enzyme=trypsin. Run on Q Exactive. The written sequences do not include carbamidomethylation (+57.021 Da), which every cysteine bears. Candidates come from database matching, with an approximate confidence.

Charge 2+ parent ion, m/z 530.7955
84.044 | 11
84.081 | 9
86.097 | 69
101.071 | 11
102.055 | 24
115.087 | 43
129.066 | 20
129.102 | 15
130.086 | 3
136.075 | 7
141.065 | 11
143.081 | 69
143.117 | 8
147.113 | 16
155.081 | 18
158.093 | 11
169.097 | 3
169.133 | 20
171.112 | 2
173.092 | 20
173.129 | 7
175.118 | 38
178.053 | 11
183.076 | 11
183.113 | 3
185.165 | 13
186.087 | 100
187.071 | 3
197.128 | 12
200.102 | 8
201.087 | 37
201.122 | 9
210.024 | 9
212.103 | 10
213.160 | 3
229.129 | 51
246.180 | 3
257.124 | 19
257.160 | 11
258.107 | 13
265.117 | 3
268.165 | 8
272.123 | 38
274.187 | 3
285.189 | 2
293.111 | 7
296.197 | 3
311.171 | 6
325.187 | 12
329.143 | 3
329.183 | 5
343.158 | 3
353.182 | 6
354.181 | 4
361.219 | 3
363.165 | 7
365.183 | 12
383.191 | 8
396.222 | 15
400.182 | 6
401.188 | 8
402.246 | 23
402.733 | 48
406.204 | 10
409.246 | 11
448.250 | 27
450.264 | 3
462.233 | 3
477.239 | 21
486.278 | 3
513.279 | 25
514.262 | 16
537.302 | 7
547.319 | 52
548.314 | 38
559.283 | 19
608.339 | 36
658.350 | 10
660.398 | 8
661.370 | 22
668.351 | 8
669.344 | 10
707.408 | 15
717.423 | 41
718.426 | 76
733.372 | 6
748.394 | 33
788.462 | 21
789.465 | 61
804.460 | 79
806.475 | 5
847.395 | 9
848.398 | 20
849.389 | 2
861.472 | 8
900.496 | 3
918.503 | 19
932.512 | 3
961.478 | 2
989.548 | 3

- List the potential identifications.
  1. AGGAPVAQYVK	high, 99%

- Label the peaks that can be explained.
  84.044 imm. Q-NH3
84.081 imm. K-NH3
101.071 a2
129.066 b2
129.102 y1-H2O
130.086 y1-NH3
136.075 imm. Y
147.113 y1
158.093 a3
186.087 b3
229.129 a4
246.180 y2
257.124 b4
268.165 internal APV
325.187 internal GAPV
363.165 internal AQY
396.222 internal PVAQ
402.733 y7 2+
409.246 y3
462.233 internal VAQY
537.302 y4
559.283 internal PVAQY
608.339 y5
707.408 y6
804.460 y7
932.512 y9
989.548 y10
Likely also present: AAEAGIVSSVR (2+, m/z 530.29): b2 143.081, y1 175.118, b3 272.123, y2 274.187, b4 343.158, y3 361.219, b5 400.182, y4 448.250, y5 547.319, y6 660.398, y7 717.423, y8 788.462